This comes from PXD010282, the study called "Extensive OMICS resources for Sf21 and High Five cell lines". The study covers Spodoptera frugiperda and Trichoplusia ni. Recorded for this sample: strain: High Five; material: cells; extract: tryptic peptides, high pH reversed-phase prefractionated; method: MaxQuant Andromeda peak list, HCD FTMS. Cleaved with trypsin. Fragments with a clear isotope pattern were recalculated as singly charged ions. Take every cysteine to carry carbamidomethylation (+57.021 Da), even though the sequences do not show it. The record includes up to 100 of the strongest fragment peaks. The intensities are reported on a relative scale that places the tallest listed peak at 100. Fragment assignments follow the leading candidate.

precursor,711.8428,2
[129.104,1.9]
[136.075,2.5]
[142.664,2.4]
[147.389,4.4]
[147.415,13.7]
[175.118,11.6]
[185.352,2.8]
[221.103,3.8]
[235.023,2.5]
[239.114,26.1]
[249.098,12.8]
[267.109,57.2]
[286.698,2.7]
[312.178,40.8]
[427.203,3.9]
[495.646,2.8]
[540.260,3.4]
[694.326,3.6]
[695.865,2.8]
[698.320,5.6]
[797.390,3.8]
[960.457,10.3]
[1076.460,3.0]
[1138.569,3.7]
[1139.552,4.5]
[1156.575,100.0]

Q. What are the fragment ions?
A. y10 1156.575, b2 267.109, y2 312.178, a2 239.114, b2-H2O 249.098, y1 175.118, y8 960.457, y6 698.320, y10-NH3 1139.552, y3 427.203, y7 797.390, y10-H2O 1138.569, immonium Y 136.075

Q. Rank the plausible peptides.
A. HEPVYVGVDDHR (confidence 0.99)

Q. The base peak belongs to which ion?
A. The ion at m/z 1156.575 is y10, corresponding to the last 10 residues (PVYVGVDDHR), charge 1+.

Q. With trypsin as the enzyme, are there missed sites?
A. There are none.

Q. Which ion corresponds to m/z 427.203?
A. The ion y3 gives the peak at m/z 427.203; it corresponds to the last 3 residues (DHR), charge 1+.